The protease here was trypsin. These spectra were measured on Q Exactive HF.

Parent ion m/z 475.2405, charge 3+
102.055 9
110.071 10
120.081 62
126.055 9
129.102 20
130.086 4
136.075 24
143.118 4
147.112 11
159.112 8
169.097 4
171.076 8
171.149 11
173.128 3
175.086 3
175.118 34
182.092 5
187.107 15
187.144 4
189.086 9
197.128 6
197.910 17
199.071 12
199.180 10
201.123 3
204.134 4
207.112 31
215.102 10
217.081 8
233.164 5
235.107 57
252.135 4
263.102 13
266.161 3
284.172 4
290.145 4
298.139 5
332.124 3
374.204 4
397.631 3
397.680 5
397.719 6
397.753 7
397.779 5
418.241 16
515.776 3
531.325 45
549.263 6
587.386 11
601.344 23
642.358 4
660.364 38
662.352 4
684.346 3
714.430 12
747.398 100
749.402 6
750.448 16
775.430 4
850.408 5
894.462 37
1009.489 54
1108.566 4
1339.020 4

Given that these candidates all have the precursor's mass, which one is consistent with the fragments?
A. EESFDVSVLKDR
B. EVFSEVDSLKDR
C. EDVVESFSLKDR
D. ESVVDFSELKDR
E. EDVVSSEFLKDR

D.

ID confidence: secure
Annotation:
175.118: y1+
290.145: y2+
418.241: y3+
531.325: y4+
266.161: y4++
660.364: y5+
747.398: y6+
374.204: y6++
894.462: y7+
1009.489: y8+
1108.566: y9+
217.081: b2+
642.358: y5-H2O+
199.071: b2-H2O+
298.139: b3-H2O+
102.055: a1+
189.086: a2+
159.112: internal SV-CO
169.097: internal SV-H2O
187.107: internal SV
207.112: internal FS-CO
215.102: internal VD
235.107: internal FS
263.102: internal DF
120.081: Imm-F